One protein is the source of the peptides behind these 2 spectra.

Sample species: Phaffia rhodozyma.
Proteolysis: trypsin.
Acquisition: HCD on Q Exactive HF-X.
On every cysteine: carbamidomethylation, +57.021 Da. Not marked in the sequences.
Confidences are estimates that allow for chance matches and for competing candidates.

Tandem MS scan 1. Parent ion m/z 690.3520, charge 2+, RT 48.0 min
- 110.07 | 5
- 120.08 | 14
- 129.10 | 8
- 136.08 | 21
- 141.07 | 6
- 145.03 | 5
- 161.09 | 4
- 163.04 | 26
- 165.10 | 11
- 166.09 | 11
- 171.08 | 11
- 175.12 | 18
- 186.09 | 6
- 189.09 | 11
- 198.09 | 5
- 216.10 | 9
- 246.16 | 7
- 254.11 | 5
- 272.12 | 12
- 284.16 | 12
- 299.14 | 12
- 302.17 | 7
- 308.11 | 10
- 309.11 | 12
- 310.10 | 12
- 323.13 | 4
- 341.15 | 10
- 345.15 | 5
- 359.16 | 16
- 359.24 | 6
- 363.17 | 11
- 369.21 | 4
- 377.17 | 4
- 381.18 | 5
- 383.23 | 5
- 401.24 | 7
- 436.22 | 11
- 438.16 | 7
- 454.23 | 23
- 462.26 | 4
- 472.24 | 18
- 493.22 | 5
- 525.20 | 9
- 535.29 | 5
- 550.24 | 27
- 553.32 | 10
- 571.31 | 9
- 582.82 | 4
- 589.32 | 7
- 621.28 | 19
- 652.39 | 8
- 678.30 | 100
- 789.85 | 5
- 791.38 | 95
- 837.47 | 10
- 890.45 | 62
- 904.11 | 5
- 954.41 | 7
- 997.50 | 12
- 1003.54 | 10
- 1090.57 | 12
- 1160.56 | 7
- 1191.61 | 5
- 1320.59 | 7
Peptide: STTSLVIGAGGTCR, probability 0.99
Peak assignments: [(678.30, "y7"), (791.38, "y8"), (890.45, "y9"), (550.24, "y5"), (621.28, "y6"), (472.24, "b5-H2O"), (175.12, "y1"), (359.16, "b4-H2O"), (1090.57, "y11"), (284.16, "int. TSL-H2O"), (272.12, "b3-H2O"), (189.09, "b2"), (171.08, "b2-H2O"), (1003.54, "y10"), (571.31, "b6-H2O"), (216.10, "int. GGT"), (401.24, "int. TSLV"), (589.32, "b6"), (302.17, "int. TSL"), (186.09, "int. GAG"), (198.09, "int. GGT-H2O"), (1191.61, "y12"), (493.22, "y4"), (377.17, "b4"), (161.09, "a2")]

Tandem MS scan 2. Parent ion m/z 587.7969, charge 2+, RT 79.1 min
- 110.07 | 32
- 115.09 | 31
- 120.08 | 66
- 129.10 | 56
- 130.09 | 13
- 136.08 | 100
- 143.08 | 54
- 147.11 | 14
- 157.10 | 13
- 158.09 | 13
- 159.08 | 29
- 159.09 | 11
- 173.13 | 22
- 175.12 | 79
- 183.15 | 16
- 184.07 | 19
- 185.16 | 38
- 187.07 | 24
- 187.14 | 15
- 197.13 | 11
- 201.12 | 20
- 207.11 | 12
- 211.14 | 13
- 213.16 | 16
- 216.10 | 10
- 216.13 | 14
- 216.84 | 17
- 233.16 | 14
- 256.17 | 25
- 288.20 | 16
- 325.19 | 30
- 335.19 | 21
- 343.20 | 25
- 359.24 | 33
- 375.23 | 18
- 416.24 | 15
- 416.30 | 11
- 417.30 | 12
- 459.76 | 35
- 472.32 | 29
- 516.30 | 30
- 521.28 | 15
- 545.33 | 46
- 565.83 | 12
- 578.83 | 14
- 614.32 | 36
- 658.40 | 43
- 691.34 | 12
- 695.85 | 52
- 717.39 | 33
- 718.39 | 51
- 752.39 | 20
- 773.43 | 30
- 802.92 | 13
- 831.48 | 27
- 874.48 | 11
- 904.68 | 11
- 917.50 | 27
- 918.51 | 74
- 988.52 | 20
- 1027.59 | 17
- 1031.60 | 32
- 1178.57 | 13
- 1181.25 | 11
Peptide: GENTDWLAIR, probability 0.99
Peak assignments: [(175.12, "y1"), (658.40, "y5"), (359.24, "y3"), (773.43, "y6"), (472.32, "y4"), (159.08, "a2"), (187.07, "b2"), (988.52, "y8"), (288.20, "y2"), (158.09, "y1-NH3"), (159.09, "imm W"), (874.48, "y7")]

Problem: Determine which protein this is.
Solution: Pentafunctional AROM polypeptide (A0A0F7SV77).